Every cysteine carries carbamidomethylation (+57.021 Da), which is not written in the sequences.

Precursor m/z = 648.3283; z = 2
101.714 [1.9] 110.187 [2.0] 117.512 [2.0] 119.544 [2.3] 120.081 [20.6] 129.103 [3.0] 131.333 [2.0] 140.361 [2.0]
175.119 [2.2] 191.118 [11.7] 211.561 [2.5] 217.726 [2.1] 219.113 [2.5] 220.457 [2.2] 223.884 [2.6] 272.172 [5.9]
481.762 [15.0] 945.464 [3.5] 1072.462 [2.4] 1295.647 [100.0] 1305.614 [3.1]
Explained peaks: 175.12 [y1], 272.17 [y2], 481.76 [y8++], 219.11 [b2], 191.12 [a2], 1295.65 [parent], 120.08 [imm. F]
Peptide: FADSSNFVRPR
How sure: good
Modifications: none | Precursor mass error: +0.2 ppm | Share of listed intensity explained: 82% | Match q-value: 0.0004 | Protein match: Putative electron transfer flavoprotein, subunit alpha (etfA, A0A060HFD4) | Location: 102-112 | Species: Nitrososphaera viennensis | Residues the ladder does not order: F1-A2, S4-R9

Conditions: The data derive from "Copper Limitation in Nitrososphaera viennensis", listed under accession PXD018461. The sample was sourced from Nitrososphaera viennensis EN76. Proteins were subjected to digestion with trypsin. Analysis was carried out on Q Exactive Plus. These are deconvoluted peaks, so an ion of higher charge, the precursor included, can appear at its 1+ m/z.